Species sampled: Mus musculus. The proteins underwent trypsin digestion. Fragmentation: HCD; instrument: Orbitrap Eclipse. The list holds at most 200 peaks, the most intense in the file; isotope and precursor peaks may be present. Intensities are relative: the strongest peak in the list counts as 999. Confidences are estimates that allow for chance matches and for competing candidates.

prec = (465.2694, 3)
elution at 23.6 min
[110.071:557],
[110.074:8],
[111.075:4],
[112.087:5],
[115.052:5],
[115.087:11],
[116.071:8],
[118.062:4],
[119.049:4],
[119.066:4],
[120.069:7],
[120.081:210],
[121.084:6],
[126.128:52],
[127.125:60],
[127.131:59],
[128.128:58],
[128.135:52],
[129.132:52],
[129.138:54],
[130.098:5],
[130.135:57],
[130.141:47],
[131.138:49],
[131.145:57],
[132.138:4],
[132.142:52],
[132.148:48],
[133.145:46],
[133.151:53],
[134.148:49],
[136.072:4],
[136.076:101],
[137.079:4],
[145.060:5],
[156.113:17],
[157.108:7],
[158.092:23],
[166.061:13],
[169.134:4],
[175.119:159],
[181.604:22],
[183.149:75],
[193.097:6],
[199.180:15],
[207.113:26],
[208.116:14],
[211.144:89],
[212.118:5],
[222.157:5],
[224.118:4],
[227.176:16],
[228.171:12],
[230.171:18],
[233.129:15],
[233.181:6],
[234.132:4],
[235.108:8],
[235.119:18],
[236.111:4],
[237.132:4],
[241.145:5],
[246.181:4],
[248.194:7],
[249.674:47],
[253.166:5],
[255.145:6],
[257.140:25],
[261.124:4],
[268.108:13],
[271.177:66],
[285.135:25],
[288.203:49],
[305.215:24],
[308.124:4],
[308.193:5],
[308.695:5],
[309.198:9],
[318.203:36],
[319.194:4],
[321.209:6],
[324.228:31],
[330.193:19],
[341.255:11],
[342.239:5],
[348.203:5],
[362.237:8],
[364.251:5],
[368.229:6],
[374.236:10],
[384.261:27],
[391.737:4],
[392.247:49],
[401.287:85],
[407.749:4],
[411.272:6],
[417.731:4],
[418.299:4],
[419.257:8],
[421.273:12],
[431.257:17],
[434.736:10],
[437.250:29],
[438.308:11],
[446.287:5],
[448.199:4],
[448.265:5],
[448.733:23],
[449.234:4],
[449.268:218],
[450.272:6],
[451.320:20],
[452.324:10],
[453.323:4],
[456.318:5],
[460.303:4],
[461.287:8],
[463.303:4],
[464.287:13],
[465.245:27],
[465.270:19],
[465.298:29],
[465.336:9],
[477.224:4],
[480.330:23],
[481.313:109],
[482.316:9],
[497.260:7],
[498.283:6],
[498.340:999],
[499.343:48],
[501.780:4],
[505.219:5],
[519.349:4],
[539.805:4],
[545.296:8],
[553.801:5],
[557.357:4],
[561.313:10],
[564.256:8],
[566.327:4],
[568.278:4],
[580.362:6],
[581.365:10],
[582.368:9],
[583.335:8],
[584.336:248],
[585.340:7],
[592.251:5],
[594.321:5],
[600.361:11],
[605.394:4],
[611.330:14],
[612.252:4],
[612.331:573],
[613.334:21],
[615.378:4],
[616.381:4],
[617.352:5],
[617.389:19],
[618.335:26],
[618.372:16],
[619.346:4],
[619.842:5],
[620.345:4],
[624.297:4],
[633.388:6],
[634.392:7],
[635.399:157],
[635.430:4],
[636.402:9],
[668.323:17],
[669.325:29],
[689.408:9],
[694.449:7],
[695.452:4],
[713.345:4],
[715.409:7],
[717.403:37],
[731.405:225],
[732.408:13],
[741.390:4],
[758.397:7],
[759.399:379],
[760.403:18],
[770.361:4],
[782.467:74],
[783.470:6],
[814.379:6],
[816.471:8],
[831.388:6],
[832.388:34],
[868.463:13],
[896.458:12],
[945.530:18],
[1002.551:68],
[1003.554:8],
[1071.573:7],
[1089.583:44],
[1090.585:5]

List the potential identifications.
[TMTpro]-SGYFHPLLR
Confidence: 99%

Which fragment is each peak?
498.34 → y4+
612.33 → b3+
110.07 → imm(H)
759.40 → b4+
584.34 → a3+
731.41 → a4+
449.27 → b2+
120.08 → imm(F)
175.12 → y1+
635.40 → y5+
481.31 → y4-NH3+
136.08 → imm(Y)
211.14 → int. PL
401.29 → y3+
183.15 → int. PL-CO
782.47 → y6+
1002.55 → y8+
271.18 → y2-NH3+
127.13 → tag reporter
127.13 → tag reporter
128.13 → tag reporter
130.14 → tag reporter
131.15 → tag reporter
129.14 → tag reporter
133.15 → tag reporter
132.14 → tag reporter
128.14 → tag reporter
126.13 → tag reporter
129.13 → tag reporter
392.25 → b1+
131.14 → tag reporter
288.20 → y2+
134.15 → tag reporter
499.34 → y4+ M+1
132.15 → tag reporter
130.14 → tag reporter
249.67 → y4++
133.15 → tag reporter
318.20 → y5++
324.23 → int. PLL
384.26 → y3-NH3+
285.14 → int. FH
257.14 → int. FH-CO
305.22 → tag ion
158.09 → y1-NH3+
480.33 → y4-H2O+
448.73 → b5++
613.33 → b3+ M+1
465.27 → parent+++
945.53 → y7+
760.40 → b4+ M+1
235.12 → int. HP
431.26 → b2-H2O+
227.18 → int. LL
618.37 → y5-NH3+
199.18 → int. LL-CO
868.46 → a5+
732.41 → a4+ M+1
421.27 → a2+
896.46 → b5+
482.32 → y4-NH3+ M+1
636.40 → y5+ M+1
1003.55 → y8+ M+1
461.29 → int. HPLL
585.34 → a3+ M+1
497.26 → b6++
157.11 → y1-H2O+
121.08 → imm(F) M+1
783.47 → y6+ M+1
450.27 → b2+ M+1
594.32 → b3-H2O+
505.22 → int. GYFH
348.20 → int. HPL
112.09 → imm(R-NH3)
364.25 → a1+
553.80 → b7++
741.39 → b4-H2O+
111.08 → imm(H) M+1
391.74 → y6++
132.14 → tag reporter
137.08 → imm(Y) M+1
449.23 → b5++ M+1
448.20 → int. YFH
501.78 → y8++